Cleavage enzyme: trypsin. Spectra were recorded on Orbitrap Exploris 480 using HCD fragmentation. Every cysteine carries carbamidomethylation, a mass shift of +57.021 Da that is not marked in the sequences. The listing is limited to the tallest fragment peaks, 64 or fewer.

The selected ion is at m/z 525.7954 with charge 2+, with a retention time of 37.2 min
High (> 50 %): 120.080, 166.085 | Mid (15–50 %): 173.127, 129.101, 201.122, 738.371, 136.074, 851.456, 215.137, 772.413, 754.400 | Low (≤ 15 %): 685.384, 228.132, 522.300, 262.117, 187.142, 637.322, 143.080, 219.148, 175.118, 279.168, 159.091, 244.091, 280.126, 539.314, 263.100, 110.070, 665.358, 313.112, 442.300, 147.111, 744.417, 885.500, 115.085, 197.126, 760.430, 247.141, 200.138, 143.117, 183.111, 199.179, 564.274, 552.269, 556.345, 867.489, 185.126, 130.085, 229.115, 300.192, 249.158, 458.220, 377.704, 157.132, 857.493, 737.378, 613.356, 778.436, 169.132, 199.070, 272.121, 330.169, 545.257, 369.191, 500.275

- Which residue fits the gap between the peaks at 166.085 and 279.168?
  The gap amounts to 113.083; the matching residue is leucine or isoleucine (L/I) at residue mass 113.084.

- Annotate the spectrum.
  166.09 y1; 279.17 y2; 442.30 b4; 556.35 b5; 685.38 b6; 772.41 b7; 885.50 b8; 539.31 b5-NH3; 754.40 b7-H2O; 377.70 b7-H2O^2; 867.49 b8-H2O; 744.42 a7; 173.13 internal-VT-CO; 183.11 internal-VT-H2O; 187.14 internal-TL-CO; 197.13 internal-TL-H2O; 200.14 internal-LN-CO; 201.12 internal-VT; 215.14 internal-TL; 228.13 internal-LN; 244.09 internal-NE; 458.22 internal-TLNE; 120.08 imm(F)

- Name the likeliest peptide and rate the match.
  KVTLNESIF, firm

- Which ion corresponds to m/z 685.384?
  The ion observed at m/z 685.384 is b6. It represents the first 6 residues (KVTLNE), charge 1+.

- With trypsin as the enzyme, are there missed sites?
  1, on the C-terminal side of K1.

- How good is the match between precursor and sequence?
  m/z calculated: 525.7951. Resulting error: +0.5 ppm.